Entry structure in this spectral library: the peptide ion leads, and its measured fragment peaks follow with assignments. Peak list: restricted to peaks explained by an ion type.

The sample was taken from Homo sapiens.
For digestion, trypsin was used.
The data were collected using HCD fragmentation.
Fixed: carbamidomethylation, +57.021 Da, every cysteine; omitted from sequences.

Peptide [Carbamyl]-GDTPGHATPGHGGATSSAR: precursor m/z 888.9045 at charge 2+
peak 175.119 / 55 y1;
peak 209.104 / 41 HA internal;
peak 216.062 / 48 b2;
peak 292.141 / 97 PGH internal;
peak 310.151 / 52 HAT internal;
peak 317.109 / 55 b3;
peak 363.178 / 81 PGHA internal;
peak 464.225 / 110 PGHAT internal;
peak 580.247 / 91 a6;
peak 608.242 / 187 b6;
peak 649.327 / 41 y7;
peak 653.816 / 131 y14++;
peak 679.280 / 154 b7;
peak 682.326 / 41 y15++;
peak 706.348 / 154 y8;
peak 721.848 / 100 y16-H2O++;
peak 730.853 / 344 y16++;
peak 772.372 / 40 y17-H2O++;
peak 780.327 / 106 b8;
peak 781.380 / 117 y17++;
peak 843.406 / 73 y9;
peak 879.899 / 76 parent-H2O++;
peak 880.396 / 134 parent-NH3++;
peak 900.430 / 65 y10;
peak 980.457 / 70 y11-NH3;
peak 997.481 / 999 y11;
peak 1098.530 / 381 y12;
peak 1169.566 / 326 y13;
peak 1306.625 / 44 y14;
peak 1363.646 / 84 y15;
peak 1460.694 / 79 y16
Reliability: very high

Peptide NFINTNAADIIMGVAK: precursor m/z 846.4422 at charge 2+
peak 120.081 / 271 imm(F);
peak 129.102 / 104 y1-H2O;
peak 130.086 / 37 y1-NH3;
peak 147.112 / 77 y1;
peak 199.180 / 74 II-CO internal;
peak 200.139 / 41 y2-H2O;
peak 216.097 / 98 NT internal;
peak 218.149 / 178 y2;
peak 227.175 / 45 II internal;
peak 228.134 / 84 IN internal;
peak 234.123 / 999 a2;
peak 262.118 / 781 b2;
peak 329.181 / 39 INT internal;
peak 357.190 / 92 b3-H2O;
peak 358.174 / 58 b3-NH3;
peak 374.239 / 223 y4;
peak 375.201 / 459 b3;
peak 505.279 / 242 y5;
peak 618.364 / 178 y6;
peak 731.446 / 136 y7;
peak 758.346 / 37 b7-NH3;
peak 917.510 / 224 y9;
peak 988.547 / 166 y10;
peak 1102.587 / 160 y11;
peak 1203.640 / 198 y12;
peak 1299.672 / 40 y13-H2O;
peak 1317.680 / 302 y13;
peak 1430.767 / 103 y14
Reliability: very high

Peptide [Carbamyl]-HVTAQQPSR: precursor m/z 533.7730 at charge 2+
peak 153.077 / 224 a1;
peak 158.093 / 73 y1-NH3;
peak 175.119 / 197 y1;
peak 181.072 / 423 b1;
peak 280.141 / 108 b2;
peak 342.178 / 145 y3-NH3;
peak 359.205 / 168 y3;
peak 452.226 / 46 b4;
peak 469.251 / 51 y4-H2O;
peak 470.236 / 40 y4-NH3;
peak 487.263 / 57 y4;
peak 615.321 / 144 y5;
peak 686.359 / 439 y6;
peak 769.395 / 42 y7-H2O;
peak 770.381 / 51 y7-NH3;
peak 787.406 / 999 y7;
peak 886.475 / 488 y8
Reliability: very high

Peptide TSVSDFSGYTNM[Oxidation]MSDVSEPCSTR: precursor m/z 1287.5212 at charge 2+
peak 270.145 / 28 b3-H2O;
peak 363.199 / 58 y3;
peak 375.186 / 20 b4;
peak 472.203 / 22 b5-H2O;
peak 490.215 / 26 b5;
peak 619.272 / 56 b6-H2O;
peak 620.281 / 999 y5;
peak 637.283 / 25 b6;
peak 749.326 / 147 y6;
peak 763.328 / 20 b8-H2O;
peak 836.355 / 438 y7;
peak 926.387 / 73 b9-H2O;
peak 935.426 / 134 y8;
peak 944.394 / 44 b9;
peak 1027.428 / 22 b10-H2O;
peak 1050.445 / 89 y9;
peak 1137.485 / 214 y10;
peak 1268.526 / 136 y11;
peak 1278.515 / 42 parent-H2O++;
peak 1415.547 / 79 y12;
peak 1529.603 / 129 y13;
peak 1566.659 / 61 y14-CH4SO;
peak 1630.653 / 208 y14;
peak 1720.670 / 19 b16-H2O;
peak 1738.683 / 50 b16;
peak 1793.710 / 55 y15;
peak 1873.773 / 25 y17-CH4SO;
peak 1936.743 / 23 b18-H2O;
peak 1937.770 / 180 y17;
peak 1954.748 / 27 b18;
peak 1955.747 / 52 b18 isotope
Reliability: high